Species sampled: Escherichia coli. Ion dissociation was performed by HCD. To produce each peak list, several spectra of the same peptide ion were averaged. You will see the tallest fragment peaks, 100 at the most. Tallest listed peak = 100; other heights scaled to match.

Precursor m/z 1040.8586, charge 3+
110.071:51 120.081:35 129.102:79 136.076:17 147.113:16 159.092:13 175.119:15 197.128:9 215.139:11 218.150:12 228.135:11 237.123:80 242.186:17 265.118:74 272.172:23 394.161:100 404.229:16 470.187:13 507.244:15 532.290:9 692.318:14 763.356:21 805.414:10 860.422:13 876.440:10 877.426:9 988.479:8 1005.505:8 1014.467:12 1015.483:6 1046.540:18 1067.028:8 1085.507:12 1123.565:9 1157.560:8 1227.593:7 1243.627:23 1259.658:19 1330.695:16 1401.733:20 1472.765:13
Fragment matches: 110.071 -> H immonium, 120.081 -> F immonium, 129.102 -> y1-H2O, 136.076 -> Y immonium, 147.113 -> y1, 159.092 -> W immonium, 218.150 -> y2, 237.123 -> a2, 242.186 -> int(IK), 265.118 -> b2, 394.161 -> b3, 404.229 -> y3, 470.187 -> int(PDEQ), 507.244 -> b4, 532.290 -> y4, 692.318 -> y5, 763.356 -> y6, 805.414 -> y16 2+, 860.422 -> b14 2+, 876.440 -> y7, 988.479 -> b18 2+, 1046.540 -> y9, 1243.627 -> y23 2+, 1259.658 -> y12, 1330.695 -> y13, 1401.733 -> y14, 1472.765 -> y15
Proposed peptide: TYEIKPDEQFLFHAAAGGVGLIAC(cam)QWAK (prob. 99%)
PTMs: carbamidomethylation on C24 | Calculated monoisotopic mass: 3119.5539 Da | Matched intensity: 83% | Order not shown by the fragments: T1-Y2, P6-F12, G20-L21